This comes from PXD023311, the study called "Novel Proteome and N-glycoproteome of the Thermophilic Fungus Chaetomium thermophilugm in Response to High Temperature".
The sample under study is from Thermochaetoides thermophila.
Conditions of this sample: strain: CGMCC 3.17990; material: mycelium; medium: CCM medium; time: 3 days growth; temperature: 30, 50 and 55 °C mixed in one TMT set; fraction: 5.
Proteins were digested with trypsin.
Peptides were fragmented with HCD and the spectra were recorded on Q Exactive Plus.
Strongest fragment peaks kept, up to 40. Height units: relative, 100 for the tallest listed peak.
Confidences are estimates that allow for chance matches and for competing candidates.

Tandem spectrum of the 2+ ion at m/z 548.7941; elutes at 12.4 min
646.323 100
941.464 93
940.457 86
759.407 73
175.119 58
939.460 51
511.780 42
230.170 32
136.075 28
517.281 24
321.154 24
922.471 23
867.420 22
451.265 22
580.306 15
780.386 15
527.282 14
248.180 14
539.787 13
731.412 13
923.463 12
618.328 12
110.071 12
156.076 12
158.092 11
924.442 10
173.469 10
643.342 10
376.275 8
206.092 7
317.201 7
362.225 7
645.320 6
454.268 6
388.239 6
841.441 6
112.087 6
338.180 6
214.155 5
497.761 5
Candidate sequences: {"(+229.16)-SAEEIYR": "99%"}
Modified residues: a TMT 6/10/11-plex tag on the N-terminus
Calculated monoisotopic mass: 1095.5763 Da
Explained intensity: 53%
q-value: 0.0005
Species: Chaetomium thermophilum
Observed mass: 1095.574 Da
Stretches of unproven order: none
Fragment ions:
112.087,imm. R-NH3
136.075,imm. Y
158.092,y1-NH3
175.119,y1
230.170,intact tag
317.201,b1
321.154,y2-NH3
338.180,y2
388.239,b2
451.265,y3
517.281,b3
539.787,precursor-H2O^2
580.306,y4
618.328,a4
646.323,b4
731.412,a5
759.407,b5
780.386,y6
922.471,b6